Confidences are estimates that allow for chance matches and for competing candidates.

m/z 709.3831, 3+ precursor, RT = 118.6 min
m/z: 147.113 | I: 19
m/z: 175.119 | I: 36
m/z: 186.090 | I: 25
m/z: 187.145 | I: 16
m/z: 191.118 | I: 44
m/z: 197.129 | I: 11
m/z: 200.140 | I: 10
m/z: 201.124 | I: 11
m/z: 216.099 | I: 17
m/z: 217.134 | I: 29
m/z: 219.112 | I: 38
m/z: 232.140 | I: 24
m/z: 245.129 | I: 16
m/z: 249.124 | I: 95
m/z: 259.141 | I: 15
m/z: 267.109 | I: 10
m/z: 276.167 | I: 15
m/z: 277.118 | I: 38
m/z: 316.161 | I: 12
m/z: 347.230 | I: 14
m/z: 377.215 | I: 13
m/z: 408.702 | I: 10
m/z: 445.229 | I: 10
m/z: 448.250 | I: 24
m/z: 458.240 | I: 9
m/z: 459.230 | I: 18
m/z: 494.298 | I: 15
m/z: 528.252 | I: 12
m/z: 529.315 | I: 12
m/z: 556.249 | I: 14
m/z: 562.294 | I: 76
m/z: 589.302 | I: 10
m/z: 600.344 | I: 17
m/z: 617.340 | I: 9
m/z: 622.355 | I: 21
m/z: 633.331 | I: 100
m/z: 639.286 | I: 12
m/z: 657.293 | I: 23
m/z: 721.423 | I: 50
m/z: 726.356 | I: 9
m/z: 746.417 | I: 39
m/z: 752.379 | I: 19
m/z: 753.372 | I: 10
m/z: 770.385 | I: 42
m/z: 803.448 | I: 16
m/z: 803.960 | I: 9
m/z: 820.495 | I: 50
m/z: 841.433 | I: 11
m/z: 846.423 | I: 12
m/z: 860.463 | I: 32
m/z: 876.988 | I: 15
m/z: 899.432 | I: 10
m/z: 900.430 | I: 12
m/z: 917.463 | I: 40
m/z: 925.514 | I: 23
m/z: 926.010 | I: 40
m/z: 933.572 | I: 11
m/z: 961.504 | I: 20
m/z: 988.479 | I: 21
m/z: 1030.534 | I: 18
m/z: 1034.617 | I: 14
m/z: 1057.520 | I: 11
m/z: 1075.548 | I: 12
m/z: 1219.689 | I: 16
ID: FEPFSNK[Carbamidomethyl]GQTLVVQFTVK (70%)
Explained peaks: 147.113 y1; 249.124 a2; 277.118 b2; 347.230 y3; 494.298 y4; 617.340 y16(3+); 622.355 y5; 721.423 y6; 803.448 y14(2+); 820.495 y7; 876.988 y15(2+); 925.514 y16(2+); 926.010 y16(2+) M+1; 933.572 y8; 1034.617 y9; 1219.689 y11

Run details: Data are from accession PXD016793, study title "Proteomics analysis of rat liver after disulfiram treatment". Sample species: Rattus norvegicus. Liver homogenized in sodium deoxycholate buffer, reduced/alkylated (TCEP, chloroacetamide), trypsin digested, SDB-RPS StageTip cleanup; nanoLC C18 120 min gradient, Q Exactive HF-X DDA top20 HCD positive mode; MaxQuant LFQ. Experimental condition: strain: Sprague-Dawley; material: liver; treatment: none (standard diet alone); dose: 0 mg/kg body weight; medium: standard diet; time: 12 weeks. The digest was prepared with trypsin. Spectra were acquired by HCD fragmentation.